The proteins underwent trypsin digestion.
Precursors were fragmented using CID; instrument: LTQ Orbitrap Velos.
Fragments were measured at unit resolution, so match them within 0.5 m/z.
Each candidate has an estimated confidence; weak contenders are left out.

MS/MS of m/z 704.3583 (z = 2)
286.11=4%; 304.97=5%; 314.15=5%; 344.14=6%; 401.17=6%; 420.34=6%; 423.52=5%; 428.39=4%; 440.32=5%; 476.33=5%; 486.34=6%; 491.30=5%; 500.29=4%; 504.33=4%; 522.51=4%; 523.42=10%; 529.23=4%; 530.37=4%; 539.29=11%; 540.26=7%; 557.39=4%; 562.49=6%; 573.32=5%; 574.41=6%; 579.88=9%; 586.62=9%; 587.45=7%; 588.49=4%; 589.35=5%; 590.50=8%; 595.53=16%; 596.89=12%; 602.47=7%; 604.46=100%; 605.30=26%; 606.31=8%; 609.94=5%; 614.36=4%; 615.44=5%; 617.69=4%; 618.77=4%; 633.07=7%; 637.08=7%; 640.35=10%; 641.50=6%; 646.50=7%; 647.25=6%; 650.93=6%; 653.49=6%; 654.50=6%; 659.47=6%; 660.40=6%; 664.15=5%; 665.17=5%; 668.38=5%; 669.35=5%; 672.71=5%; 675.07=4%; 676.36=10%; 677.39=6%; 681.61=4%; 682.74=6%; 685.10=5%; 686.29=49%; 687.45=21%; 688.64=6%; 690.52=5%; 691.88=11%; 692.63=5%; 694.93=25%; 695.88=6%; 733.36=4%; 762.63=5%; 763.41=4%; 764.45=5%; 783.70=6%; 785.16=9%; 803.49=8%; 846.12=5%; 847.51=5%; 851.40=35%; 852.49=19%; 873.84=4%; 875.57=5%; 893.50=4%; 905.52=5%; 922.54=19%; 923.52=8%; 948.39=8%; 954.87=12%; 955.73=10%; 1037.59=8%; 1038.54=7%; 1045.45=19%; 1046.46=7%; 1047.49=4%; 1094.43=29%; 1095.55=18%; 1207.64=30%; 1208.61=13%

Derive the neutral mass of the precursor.
In daltons, 1406.702, from (m/z − 1.00728) × 2.

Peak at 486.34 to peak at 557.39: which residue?
Gap: 71.05 | Match: alanine (A) | Residue mass: 71.04

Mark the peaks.
604.46 y12^2 | 686.29 b7-18 | 851.40 y8 | 1207.64 y12 | 1094.43 y11 | 605.30 y6 | 687.45 b7-18 iso1 | 852.49 y8 iso1 | 922.54 y9 | 1095.55 y11 iso1 | 595.53 y12-18^2 | 1208.61 y12 iso1 | 539.29 b6-18 | 676.36 a7 | 1037.59 y10 | 606.31 y6 iso1 | 923.52 y9 iso1 | 803.49 b8 | 1038.54 y10 iso1 | 486.34 b5 | 420.34 y4 | 314.15 b3 | 491.30 y5 | 529.23 a6 | 557.39 b6

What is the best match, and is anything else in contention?
TVLGDAFVNADGTK [0.99]

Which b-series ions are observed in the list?
b3, b5, b6 and b8.

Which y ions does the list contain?
y4, y5, y6, y8, y9, y10, y11 and y12.

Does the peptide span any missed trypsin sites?
It has none.